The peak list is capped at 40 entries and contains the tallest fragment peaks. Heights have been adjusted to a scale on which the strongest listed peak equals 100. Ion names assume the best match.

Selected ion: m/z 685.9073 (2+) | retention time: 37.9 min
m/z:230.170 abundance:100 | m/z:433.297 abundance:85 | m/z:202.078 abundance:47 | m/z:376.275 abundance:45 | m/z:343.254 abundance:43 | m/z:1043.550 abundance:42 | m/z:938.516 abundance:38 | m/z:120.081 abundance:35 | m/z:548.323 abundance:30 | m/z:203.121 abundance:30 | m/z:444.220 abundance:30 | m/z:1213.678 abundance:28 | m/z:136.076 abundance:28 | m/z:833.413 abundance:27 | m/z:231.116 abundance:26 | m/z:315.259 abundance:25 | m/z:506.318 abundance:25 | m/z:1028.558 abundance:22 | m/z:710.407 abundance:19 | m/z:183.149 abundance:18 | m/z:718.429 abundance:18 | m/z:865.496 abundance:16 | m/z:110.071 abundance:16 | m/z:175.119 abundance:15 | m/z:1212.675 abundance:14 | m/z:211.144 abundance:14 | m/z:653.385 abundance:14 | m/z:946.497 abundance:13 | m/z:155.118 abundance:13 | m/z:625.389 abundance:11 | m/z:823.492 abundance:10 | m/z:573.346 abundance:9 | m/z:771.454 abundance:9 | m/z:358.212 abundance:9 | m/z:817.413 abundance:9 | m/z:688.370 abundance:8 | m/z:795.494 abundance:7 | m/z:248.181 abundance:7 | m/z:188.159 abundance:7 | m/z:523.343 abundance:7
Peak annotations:
  376.28 y(1) +K[TMT6plex]
  433.30 y(2) +G
  548.32 y(3) +N[Deamidated]
  718.43 y(5) +GL
  865.50 y(6) +F
  1028.56 y(7) +Y
  343.25 b(1) +[TMT6plex]-L
  506.32 b(2) +Y
  653.39 b(3) +F
  710.41 b(4) +G
  823.49 b(5) +L
  938.52 b(6) +N[Deamidated]
  315.26 a(1)
  625.39 a(3)
  795.49 a(5)
  120.08 F immonium
  136.08 Y immonium
  230.17 whole tag
Possible sequences:
* [TMT6plex]-LYFGLN[Deamidated]GK[TMT6plex] (0.99)
PTMs: a TMT 6/10/11-plex tag on the N-terminus, deamidation on N6 and a TMT 6/10/11-plex tag on K8; Bonds covered: 7 of 7; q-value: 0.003; Order not shown by the fragments: none

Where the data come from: In terms of species, the sample is from Chryseobacterium sp. P567. Enzyme used for proteolysis: trypsin. Mass spectrometer: Orbitrap Exploris 480. Fragmentation method: HCD.